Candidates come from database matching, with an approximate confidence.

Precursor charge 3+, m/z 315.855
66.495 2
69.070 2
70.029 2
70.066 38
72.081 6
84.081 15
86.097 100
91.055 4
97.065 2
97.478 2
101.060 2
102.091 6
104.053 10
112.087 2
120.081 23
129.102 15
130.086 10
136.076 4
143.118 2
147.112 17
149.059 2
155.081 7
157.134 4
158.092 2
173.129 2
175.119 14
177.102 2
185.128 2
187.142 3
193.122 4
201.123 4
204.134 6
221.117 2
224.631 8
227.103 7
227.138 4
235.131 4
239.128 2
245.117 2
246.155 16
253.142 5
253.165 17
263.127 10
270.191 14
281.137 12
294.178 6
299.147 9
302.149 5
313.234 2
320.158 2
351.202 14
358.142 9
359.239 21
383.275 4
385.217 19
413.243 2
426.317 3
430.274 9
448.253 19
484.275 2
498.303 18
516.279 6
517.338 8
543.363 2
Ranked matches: {"IRLDPGFK": "99%"}
Modifications: none
Elemental formula: C44H72N12O11
Calculated monoisotopic mass: 944.5444 Da
Fragment assignments: 70.07 Imm-P | 84.08 Imm-K-NH3 | 86.10 Imm-L/I | 112.09 Imm-R-NH3 | 120.08 Imm-F | 129.10 y1-H2O | 130.09 y1-NH3 | 147.11 y1 | 155.08 int PG | 224.63 y4^2+ | 253.17 b2-NH3 | 270.19 b2 | 294.18 y2 | 302.15 int PGF | 351.20 y3 | 383.28 b3 | 385.22 int RLD | 448.25 y4 | 498.30 b4

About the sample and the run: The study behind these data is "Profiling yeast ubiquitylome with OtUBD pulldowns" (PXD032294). Species: Saccharomyces cerevisiae. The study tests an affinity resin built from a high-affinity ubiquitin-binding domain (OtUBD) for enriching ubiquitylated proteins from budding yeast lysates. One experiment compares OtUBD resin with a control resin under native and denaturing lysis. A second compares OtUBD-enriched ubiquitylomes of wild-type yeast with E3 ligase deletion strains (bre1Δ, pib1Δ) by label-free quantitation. The sample: material: whole cell lysate, affinity pulldown eluate; medium: YPD; time: mid-exponential phase. The proteins had been digested by trypsin. Acquisition instrument: Q Exactive.